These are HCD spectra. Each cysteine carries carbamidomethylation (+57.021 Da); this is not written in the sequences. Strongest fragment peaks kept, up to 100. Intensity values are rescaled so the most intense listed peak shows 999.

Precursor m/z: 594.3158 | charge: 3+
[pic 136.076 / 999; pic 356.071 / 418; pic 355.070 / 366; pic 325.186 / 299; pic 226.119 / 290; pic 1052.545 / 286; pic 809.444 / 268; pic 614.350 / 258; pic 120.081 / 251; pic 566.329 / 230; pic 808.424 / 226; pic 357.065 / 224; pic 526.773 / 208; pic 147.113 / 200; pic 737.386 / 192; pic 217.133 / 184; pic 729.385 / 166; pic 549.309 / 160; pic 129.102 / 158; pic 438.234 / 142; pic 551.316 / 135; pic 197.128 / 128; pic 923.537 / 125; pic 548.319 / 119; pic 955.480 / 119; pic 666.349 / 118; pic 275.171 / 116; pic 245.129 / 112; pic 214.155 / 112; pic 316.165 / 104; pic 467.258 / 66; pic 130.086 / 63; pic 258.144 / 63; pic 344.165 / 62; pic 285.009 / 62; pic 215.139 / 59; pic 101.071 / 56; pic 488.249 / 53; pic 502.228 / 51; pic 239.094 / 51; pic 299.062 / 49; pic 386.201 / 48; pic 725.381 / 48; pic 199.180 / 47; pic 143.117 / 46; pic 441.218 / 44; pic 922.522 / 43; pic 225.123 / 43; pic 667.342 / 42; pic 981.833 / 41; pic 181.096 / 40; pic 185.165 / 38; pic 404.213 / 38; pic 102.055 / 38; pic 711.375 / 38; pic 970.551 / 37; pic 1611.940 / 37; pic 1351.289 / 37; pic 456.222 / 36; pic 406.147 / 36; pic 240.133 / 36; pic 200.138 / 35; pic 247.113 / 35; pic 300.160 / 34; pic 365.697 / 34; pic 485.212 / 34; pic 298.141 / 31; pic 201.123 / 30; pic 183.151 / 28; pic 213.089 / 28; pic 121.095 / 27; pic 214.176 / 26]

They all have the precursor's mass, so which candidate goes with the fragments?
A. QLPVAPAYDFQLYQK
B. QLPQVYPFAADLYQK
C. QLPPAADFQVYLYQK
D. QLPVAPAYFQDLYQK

Choice B (QLPQVYPFAADLYQK).

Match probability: 0.99
Fragment ions: {"147.113": "y1 +K", "275.171": "y2 +Q", "438.234": "y3 +Y", "551.316": "y4 +L", "666.349": "y5 +D", "737.386": "y6 +A", "808.424": "y7 +A", "955.480": "y8 +F", "1052.545": "y9 +P", "526.773": "y9++", "467.258": "b4", "566.329": "b5 +V", "729.385": "b6 +Y", "129.102": "y1-H2O", "130.086": "y1-NH3", "258.144": "y2-NH3", "225.123": "b2-NH3", "548.319": "b5-H2O", "549.309": "b5-NH3", "711.375": "b6-H2O", "101.071": "a1", "214.155": "a2", "217.133": "int. PF-CO", "226.119": "int. PQ", "245.129": "int. PF", "316.165": "int. PFA", "325.186": "int. PQV", "488.249": "int. PQVY", "502.228": "int. PFAAD", "120.081": "imm(F)", "136.076": "imm(Y)"}